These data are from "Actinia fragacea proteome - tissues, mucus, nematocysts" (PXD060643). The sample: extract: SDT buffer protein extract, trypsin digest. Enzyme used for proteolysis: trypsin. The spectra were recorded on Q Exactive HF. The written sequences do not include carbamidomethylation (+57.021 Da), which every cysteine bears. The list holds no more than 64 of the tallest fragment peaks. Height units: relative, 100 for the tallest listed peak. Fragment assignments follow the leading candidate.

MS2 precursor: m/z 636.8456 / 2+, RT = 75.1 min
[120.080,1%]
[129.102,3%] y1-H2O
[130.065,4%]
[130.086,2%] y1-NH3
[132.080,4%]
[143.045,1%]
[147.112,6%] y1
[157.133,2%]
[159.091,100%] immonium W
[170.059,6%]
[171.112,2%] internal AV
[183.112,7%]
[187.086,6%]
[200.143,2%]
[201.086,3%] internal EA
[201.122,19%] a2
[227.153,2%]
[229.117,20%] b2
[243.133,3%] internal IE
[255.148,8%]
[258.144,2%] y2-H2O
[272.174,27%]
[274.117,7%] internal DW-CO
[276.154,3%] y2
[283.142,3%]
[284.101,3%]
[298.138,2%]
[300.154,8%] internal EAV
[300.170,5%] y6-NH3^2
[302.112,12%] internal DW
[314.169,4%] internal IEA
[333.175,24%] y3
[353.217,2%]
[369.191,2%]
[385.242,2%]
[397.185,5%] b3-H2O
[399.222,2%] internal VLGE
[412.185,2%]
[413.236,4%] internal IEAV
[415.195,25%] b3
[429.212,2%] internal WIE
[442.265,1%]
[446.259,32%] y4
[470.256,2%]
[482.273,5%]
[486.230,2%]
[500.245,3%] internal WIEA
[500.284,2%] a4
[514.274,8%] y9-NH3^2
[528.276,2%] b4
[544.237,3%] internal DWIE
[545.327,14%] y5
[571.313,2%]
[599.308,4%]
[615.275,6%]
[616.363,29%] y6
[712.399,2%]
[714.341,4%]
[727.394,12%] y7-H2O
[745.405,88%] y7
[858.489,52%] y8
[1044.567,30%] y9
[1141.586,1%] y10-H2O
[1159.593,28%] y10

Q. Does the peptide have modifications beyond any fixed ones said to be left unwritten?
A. None to report.

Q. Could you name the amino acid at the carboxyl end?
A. That is lysine (K).

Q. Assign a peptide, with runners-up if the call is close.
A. IDWIEAVLGEK
Probability: 99%
Close rivals: -

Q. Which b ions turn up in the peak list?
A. b2, b3 and b4.

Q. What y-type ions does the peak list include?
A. y1, y2, y3, y4, y5, y6, y7, y8, y9 and y10.

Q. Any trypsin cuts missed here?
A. Count: 0.

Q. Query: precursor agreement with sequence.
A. m/z (calc) = 636.8454; error = +0.4 ppm.